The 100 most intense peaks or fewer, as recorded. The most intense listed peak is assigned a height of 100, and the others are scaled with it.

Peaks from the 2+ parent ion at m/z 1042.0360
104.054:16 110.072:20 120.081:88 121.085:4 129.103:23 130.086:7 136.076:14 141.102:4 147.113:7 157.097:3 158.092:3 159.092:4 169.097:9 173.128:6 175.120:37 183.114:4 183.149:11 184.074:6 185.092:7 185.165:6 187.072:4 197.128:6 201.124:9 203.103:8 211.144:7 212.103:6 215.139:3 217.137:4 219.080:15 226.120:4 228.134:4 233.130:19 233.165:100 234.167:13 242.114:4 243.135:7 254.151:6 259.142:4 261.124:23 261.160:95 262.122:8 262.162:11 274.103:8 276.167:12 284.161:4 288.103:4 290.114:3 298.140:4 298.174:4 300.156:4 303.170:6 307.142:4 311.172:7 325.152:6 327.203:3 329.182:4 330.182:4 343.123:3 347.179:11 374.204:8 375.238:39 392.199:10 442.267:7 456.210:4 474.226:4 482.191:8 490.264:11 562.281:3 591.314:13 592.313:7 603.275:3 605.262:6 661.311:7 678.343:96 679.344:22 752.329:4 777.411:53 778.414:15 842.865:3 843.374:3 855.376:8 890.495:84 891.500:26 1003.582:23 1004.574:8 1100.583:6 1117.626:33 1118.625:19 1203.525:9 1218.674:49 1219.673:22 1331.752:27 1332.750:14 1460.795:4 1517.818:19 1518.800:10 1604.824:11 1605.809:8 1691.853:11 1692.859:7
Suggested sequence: FLMSSGELTNILVSTDVTR - 99%
Monoisotopic mass: 2082.0667 Da
Error: -4.4 ppm
Matched intensity: 74%
From protein: Rab GDP dissociation inhibitor (NCU05288, Q7S909)
Residues: 86-104
Measured neutral mass: 2082.057 Da
Stretches of unproven order: F1-L2
Annotation: 175.120 y1, 276.167 y2, 375.238 y3, 490.264 y4, 591.314 y5, 678.343 y6, 777.411 y7, 890.495 y8, 1003.582 y9, 1117.626 y10, 1218.674 y11, 1331.752 y12, 1460.795 y13, 1517.818 y14, 261.160 b2, 392.199 b3, 752.329 b7, 158.092 y1-NH3, 259.142 y2-NH3, 661.311 y6-NH3, 1100.583 y10-NH3, 233.165 a2, 173.128 int. VT-CO, 183.114 int. VT-H2O, 187.072 int. GE, 197.128 int. LT-H2O, 201.124 int. VT, 215.139 int. LT, 219.080 int. MS, 228.134 int. NI, 243.135 int. EL, 274.103 int. SGE, 300.156 int. GEL, 311.172 int. LTN-H2O, 329.182 int. LTN, 442.267 int. LTNI, 104.054 Imm-M, 120.081 Imm-F, 121.085 Imm-F M+1, 234.167 a2 M+1, 262.162 b2 M+1, 592.313 y5 M+1, 679.344 y6 M+1, 778.414 y7 M+1, 891.500 y8 M+1, 1118.625 y10 M+1, 1219.673 y11 M+1, 1332.750 y12 M+1

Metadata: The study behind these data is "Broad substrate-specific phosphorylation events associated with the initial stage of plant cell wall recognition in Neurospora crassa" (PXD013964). Taxonomy: Neurospora crassa. Sample details: strain: FGSC 2489; genotype: wild type; medium: Vogel's salts, pre-grown on 2% sucrose; treatment: D-galacturonic acid + L-rhamnose; dose: 1 mM each; time: 2 minute. Protease used: trypsin. The peptides were measured on Q Exactive.